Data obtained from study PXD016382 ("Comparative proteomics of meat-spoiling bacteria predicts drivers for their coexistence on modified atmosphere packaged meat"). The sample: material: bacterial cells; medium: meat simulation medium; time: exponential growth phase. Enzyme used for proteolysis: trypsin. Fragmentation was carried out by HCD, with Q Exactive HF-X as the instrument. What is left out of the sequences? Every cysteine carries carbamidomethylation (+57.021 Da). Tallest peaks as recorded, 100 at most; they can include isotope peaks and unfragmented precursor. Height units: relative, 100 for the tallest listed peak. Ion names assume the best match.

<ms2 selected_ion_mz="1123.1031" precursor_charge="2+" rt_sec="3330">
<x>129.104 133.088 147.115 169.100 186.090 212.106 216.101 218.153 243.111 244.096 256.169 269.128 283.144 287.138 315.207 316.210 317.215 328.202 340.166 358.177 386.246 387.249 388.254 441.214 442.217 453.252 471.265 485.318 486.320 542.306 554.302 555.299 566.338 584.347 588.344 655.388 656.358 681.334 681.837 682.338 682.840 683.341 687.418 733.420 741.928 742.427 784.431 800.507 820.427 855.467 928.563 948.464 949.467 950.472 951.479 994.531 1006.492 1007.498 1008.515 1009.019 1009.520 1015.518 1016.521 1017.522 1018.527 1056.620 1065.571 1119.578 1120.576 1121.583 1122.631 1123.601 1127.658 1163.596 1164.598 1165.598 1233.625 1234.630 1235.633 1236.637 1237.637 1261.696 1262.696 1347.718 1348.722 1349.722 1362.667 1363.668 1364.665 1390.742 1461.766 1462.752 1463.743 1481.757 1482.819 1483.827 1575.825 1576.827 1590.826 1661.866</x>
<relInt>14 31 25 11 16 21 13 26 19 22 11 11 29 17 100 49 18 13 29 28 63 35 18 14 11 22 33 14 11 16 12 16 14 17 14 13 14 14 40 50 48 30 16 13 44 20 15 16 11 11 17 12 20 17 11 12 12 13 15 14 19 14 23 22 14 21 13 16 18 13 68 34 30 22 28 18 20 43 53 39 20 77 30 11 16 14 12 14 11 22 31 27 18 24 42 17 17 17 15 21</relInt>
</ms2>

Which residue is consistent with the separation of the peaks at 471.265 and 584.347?
Delta = 113.082; match: leucine or isoleucine (L/I) (residue mass 113.084).

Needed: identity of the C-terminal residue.
K = lysine.

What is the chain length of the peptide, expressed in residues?
It contains 22 residues.

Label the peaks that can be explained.
147.115 -> y1, 994.531 -> y9, 1065.571 -> y10, 1261.696 -> y12, 1390.742 -> y13, 1461.766 -> y14, 1590.826 -> y15, 1661.866 -> y16, 216.101 -> b2, 287.138 -> b3, 358.177 -> b4, 471.265 -> b5, 584.347 -> b6, 655.388 -> b7, 784.431 -> b8, 855.467 -> b9, 129.104 -> y1-H2O, 269.128 -> b3-H2O, 340.166 -> b4-H2O, 453.252 -> b5-H2O, 566.338 -> b6-H2O, 1163.596 -> b12-NH3, 1234.630 -> b13-NH3, 256.169 -> internal AAL, 1164.598 -> b12-NH3 isotope, 1165.598 -> b12-NH3 2nd isotope, 1235.633 -> b13-NH3 isotope, 1236.637 -> b13-NH3 2nd isotope, 1237.637 -> b13-NH3 3rd isotope, 1262.696 -> y12 isotope

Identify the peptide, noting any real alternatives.
SQAALLAEAEPVAASDQSFVIK [secure, 99%]

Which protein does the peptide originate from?
DNA-directed DNA polymerase (dnaX, A0A2X0R161, Brochothrix thermosphacta), residues 471 to 492 (not unique: other genes encoding it, 1).

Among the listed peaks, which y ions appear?
y1, y9, y10, y12, y13, y14, y15 and y16.

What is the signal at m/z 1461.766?
Peak at m/z 1461.766, assigned y14: the last 14 residues (AEPVAASDQSFVIK), charge 1+.

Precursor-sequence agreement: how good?
The m/z calculates to 1123.0892, so the error is +12.4 ppm.